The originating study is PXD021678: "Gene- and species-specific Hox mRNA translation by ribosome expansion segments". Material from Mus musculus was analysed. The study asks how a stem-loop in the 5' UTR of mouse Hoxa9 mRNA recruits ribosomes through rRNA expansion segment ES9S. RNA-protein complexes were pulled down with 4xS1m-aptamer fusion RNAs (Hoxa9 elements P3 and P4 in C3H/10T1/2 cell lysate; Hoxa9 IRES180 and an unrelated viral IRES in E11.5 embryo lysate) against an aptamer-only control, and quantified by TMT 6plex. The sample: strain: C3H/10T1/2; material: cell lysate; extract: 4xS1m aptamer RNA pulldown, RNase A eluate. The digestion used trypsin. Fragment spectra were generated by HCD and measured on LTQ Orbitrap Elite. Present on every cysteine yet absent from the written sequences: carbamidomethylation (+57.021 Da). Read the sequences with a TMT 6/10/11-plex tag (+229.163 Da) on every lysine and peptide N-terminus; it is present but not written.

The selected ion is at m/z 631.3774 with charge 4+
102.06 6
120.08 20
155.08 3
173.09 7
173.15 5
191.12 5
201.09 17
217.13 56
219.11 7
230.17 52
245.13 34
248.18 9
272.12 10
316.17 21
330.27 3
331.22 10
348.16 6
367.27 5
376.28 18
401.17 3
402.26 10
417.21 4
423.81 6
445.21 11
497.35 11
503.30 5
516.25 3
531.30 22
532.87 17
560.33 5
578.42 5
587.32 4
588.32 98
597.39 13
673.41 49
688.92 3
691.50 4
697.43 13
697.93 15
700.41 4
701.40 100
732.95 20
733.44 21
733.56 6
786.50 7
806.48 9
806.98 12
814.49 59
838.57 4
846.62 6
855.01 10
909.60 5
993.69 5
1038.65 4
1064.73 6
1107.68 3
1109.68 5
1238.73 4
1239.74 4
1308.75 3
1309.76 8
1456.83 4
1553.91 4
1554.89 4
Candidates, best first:
1. TAEGLLPFAEAEAFLKK (firm)
Modifications: only the fixed ones | Formula: C110[13C]12H195N22[15N]3O31 | Theoretical neutral mass: 2521.4764 Da | Mass error: +1.6 ppm | Explained intensity: 89% | Backbone bonds with an ion: 15 of 16 | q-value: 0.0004 | Source protein: MAP7 domain-containing protein 1 (Map7d1, A2AJI0) | Species: Mus musculus | Observed mass: 2521.480 Da
Marked peaks: 102.06: E immonium, 120.08: F immonium, 173.09: internal AE-CO, 191.12: internal FA-CO, 201.09: internal AE, 217.13: internal PF-CO, 219.11: internal FA, 230.17: intact tag, 245.13: internal PF, 272.12: internal AEA, 316.17: internal PFA, 331.22: b(1)+, 348.16: internal FAE, 367.27: y(2)++, 376.28: y(1)+, 401.17: internal AEAE, 402.26: b(2)+, 423.81: y(3)++, 445.21: internal PFAE, 497.35: y(4)++, 503.30: a(3)+, 516.25: internal PFAEA, 531.30: b(3)+, 532.87: y(5)++, 560.33: a(4)+, 588.32: b(4)+, 597.39: y(6)++, 673.41: a(5)+, 697.43: y(8)++, 697.93: y(8)++ M+1, 701.40: b(5)+, 732.95: y(9)++, 733.44: y(9)++ M+1, 786.50: a(6)+, 806.48: y(10)++, 806.98: y(10)++ M+1, 814.49: b(6)+, 846.62: y(3)+, 855.01: y(11)++, 993.69: y(4)+, 1064.73: y(5)+